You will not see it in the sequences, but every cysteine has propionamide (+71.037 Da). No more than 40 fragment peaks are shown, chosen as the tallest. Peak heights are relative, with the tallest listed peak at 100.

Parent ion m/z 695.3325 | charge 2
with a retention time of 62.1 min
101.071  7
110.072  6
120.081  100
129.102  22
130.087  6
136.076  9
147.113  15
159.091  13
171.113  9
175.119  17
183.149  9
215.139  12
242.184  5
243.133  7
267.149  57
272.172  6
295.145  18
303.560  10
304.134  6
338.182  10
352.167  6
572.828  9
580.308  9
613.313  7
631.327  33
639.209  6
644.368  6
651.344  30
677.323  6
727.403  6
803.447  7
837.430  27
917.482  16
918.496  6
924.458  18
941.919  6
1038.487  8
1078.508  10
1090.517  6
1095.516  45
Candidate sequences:
* FFGNSWAE(+14.02)VYR [90%]
Modified residues: methylation on E8 | Formula: C67H88N16O17 | Monoisotopic mass: 1388.6513 Da | Error: -0.6 ppm | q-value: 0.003 | Order taken from the database: E8-V9
Fragment ions:
y1 175.119
y2 338.182
y4 580.308
y5 651.344
y6 837.430
y7 924.458
y8 1038.487
y9 1095.516
b2 295.145
b3 352.167
y9-NH3 1078.508
a2 267.149
internal E(+14.02)V-CO 215.139
internal E(+14.02)V 243.133
imm(F) 120.081
imm(Y) 136.076
imm(W) 159.091

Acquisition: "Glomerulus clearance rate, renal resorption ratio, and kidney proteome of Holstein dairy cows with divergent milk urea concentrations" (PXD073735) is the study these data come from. The sample was prepared from Bos taurus. Recorded for this sample: strain: German Holstein; material: kidney cortex and medulla; medium: total mixed ration, 15% crude protein. The protease used was trypsin. Acquisition instrument: Q Exactive HF.